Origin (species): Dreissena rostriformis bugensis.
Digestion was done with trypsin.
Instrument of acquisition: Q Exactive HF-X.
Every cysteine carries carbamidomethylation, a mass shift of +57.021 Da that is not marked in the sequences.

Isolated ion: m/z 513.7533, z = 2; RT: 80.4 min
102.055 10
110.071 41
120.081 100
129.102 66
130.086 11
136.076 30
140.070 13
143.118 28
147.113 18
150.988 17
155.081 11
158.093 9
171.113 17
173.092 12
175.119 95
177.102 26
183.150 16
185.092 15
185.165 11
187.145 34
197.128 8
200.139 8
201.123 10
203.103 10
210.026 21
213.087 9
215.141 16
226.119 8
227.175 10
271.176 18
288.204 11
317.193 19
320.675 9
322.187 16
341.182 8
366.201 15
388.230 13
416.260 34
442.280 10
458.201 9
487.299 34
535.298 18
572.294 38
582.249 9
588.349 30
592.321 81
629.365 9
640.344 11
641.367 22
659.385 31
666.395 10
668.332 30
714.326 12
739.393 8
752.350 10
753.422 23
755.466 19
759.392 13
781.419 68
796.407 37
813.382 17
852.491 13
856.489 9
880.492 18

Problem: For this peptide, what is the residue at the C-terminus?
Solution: Arginine, R.

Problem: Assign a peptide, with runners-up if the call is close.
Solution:
- ETGFGFNVR: high

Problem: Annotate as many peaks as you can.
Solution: 175.119 = y1, 388.230 = y3, 535.298 = y4, 592.321 = y5, 739.393 = y6, 796.407 = y7, 158.093 = y1-NH3, 213.087 = b2-H2O, 102.055 = a1, 203.103 = a2, 120.081 = immonium F